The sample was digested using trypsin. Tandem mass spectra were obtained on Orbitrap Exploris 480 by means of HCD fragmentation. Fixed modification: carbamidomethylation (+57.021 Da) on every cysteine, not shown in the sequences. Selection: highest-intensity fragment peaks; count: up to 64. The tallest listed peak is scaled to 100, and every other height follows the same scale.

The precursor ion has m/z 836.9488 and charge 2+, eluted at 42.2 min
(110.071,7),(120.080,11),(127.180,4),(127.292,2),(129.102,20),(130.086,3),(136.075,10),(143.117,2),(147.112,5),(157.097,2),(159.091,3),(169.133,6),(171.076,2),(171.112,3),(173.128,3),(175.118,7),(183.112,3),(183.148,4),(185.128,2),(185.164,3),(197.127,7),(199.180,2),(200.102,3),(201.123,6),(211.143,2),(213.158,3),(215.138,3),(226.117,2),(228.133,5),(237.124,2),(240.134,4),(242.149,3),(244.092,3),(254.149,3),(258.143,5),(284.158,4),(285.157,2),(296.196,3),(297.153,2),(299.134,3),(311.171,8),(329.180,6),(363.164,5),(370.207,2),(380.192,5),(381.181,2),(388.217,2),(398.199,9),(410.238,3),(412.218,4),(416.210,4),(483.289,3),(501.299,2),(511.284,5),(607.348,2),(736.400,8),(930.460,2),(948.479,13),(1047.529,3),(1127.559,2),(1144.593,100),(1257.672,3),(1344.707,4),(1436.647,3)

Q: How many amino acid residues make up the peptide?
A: Residue count: 16.

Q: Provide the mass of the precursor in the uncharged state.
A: That works out to 1671.883 Da: (m/z − 1.00728) × 2.

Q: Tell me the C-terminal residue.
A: Arginine, written R.

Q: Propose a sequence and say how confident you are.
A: AGVTSIPVPDEYVLGR
P(correct): 0.99

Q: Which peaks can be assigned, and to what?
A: 129.102 is internal GV-CO, 136.075 is immonium Y, 143.117 is internal LG-CO, 157.097 is internal GV, 169.133 is internal PV-CO, 171.112 is internal LG, 173.128 is internal VT-CO, 175.118 is y1, 183.112 is internal VT-H2O, 183.148 is internal IP-CO, 185.164 is internal VL-CO, 197.127 is internal PV, 201.123 is internal VT, 211.143 is internal IP, 213.158 is internal VL, 228.133 is b3, 240.134 is internal GVT-H2O, 258.143 is internal GVT, 311.171 is b4-H2O, 329.180 is b4, 388.217 is a5, 398.199 is b5-H2O, 416.210 is b5, 511.284 is b6-H2O, 607.348 is y5, 736.400 is y6, 930.460 is y8-H2O, 948.479 is y8, 1047.529 is y9, 1127.559 is y10-NH3, 1144.593 is y10, 1257.672 is y11, 1344.707 is y12

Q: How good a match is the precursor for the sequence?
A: The error is -0.1 ppm, given a calculated m/z of 836.9489.

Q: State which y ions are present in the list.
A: y1, y5, y6, y8, y9, y10, y11 and y12.

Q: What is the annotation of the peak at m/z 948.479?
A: The peak at m/z 948.479 is the ion y8, which here means the last 8 residues (PDEYVLGR), charge 1+.

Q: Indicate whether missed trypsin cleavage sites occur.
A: None were missed.